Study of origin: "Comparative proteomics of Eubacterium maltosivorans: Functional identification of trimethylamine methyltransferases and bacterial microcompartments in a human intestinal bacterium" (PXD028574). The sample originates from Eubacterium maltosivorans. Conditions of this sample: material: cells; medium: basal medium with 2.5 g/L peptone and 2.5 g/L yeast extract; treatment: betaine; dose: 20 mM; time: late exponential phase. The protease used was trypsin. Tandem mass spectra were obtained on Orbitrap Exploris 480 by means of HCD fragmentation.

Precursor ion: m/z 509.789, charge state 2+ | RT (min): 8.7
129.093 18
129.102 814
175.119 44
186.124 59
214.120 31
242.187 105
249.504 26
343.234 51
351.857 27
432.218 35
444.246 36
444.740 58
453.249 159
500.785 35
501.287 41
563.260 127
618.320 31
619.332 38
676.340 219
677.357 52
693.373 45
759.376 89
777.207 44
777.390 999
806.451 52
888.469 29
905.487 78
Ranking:
* IKTIMQER	near certain
Molecular formula: C43H79N13O13S | Bond coverage: 6 of 7 | Protein match: Large ribosomal subunit protein uL29 (rpmC, A0A4P9CA82) | Residues: 53-60
Peak annotations:
129.093 18 none
129.102 814 none
175.119 44 y1
186.124 59 none
214.120 31 none
242.187 105 b2
249.504 26 none
343.234 51 b3
351.857 27 none
432.218 35 y3
444.246 36 y7-H2O²⁺
444.740 58 y7-NH3²⁺
453.249 159 y7²⁺
500.785 35 prec-H2O²⁺
501.287 41 prec-H2O²⁺ isotope
563.260 127 y4
618.320 31 none
619.332 38 none
676.340 219 y5
677.357 52 none
693.373 45 none
759.376 89 y6-H2O
777.207 44 none
777.390 999 y6
806.451 52 none
888.469 29 y7-NH3
905.487 78 y7